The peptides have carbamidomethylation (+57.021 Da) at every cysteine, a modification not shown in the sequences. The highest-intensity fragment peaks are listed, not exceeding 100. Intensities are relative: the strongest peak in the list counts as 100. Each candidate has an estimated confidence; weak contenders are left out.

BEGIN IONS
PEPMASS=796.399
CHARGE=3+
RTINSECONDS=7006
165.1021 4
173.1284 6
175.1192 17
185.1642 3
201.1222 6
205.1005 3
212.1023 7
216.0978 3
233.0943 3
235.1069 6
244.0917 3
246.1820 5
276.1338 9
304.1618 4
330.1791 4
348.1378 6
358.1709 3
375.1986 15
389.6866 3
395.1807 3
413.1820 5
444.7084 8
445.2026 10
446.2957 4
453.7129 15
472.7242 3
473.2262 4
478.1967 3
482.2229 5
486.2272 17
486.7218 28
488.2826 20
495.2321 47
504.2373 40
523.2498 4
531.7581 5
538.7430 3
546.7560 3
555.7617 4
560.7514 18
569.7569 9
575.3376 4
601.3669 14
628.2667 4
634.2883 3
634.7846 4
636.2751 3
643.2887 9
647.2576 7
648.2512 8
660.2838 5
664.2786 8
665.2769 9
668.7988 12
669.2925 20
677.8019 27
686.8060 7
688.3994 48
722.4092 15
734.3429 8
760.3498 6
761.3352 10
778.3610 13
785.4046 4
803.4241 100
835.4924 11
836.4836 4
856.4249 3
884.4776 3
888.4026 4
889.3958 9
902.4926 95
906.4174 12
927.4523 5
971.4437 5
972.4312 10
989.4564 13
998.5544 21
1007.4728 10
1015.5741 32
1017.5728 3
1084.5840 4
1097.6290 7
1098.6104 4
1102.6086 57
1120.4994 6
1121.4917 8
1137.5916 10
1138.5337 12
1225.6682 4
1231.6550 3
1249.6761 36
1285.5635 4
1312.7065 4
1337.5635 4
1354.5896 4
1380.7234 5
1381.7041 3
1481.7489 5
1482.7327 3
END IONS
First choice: QFHHDIQTMFSLVDSIIAER
Confidence: 0.99
Close rivals: -
Mods: none; Chemical formula: C106H163N29O32S; Calculated monoisotopic mass: 2386.1740 Da; Intensity explained: 74%; Bonds covered: 16 of 19; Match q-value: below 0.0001; Protein: Bifunctional cytochrome P450/NADPH--P450 reductase (BATR1942_01195, A0ABN3Z921); Protein positions: 206-225
Fragment annotation: 173.1284 = internal SL-CO, 175.1192 = y(1), 201.1222 = internal SL, 205.1005 = internal TM-CO, 233.0943 = internal TM, 235.1069 = internal FS, 276.1338 = b(2), 304.1618 = y(2), 358.1709 = y(3)-NH3, 375.1986 = y(3), 389.6866 = b(6)(2+), 395.1807 = b(3)-H2O, 444.7084 = b(7)-H2O(2+), 445.2026 = b(7)-NH3(2+), 453.7129 = b(7)(2+), 488.2826 = y(4), 495.2321 = b(8)-H2O(2+), 504.2373 = b(8)(2+), 560.7514 = b(9)-H2O(2+), 569.7569 = b(9)(2+), 601.3669 = y(5), 634.2883 = b(10)-H2O(2+), 634.7846 = b(10)-NH3(2+), 643.2887 = b(10)(2+), 648.2512 = b(5)-NH3, 665.2769 = b(5), 677.8019 = b(11)-H2O(2+), 686.8060 = b(11)(2+), 688.3994 = y(6), 734.3429 = b(12)-H2O(2+), 760.3498 = b(6)-H2O, 761.3352 = b(6)-NH3, 778.3610 = b(6), 785.4046 = y(7)-H2O, 803.4241 = y(7), 884.4776 = y(8)-H2O, 888.4026 = b(7)-H2O, 889.3958 = b(7)-NH3, 902.4926 = y(8), 906.4174 = b(7), 989.4564 = b(8)-H2O, 998.5544 = y(9)-NH3, 1007.4728 = b(8), 1015.5741 = y(9), 1084.5840 = y(10)-H2O, 1102.6086 = y(10), 1120.4994 = b(9)-H2O, 1121.4917 = b(9)-NH3, 1231.6550 = y(11)-H2O, 1249.6761 = y(11), 1285.5635 = b(10), 1354.5896 = b(11)-H2O, 1380.7234 = y(12), 1481.7489 = y(13)

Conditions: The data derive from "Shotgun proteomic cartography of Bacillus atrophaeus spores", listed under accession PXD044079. This one is from Bacillus atrophaeus ATCC 9372. Sample conditions: strain: ATCC 9372; material: spores; extract: SDS-PAGE single band, trypsin digest. Proteins were proteolysed with trypsin. Source instrument: Q Exactive HF.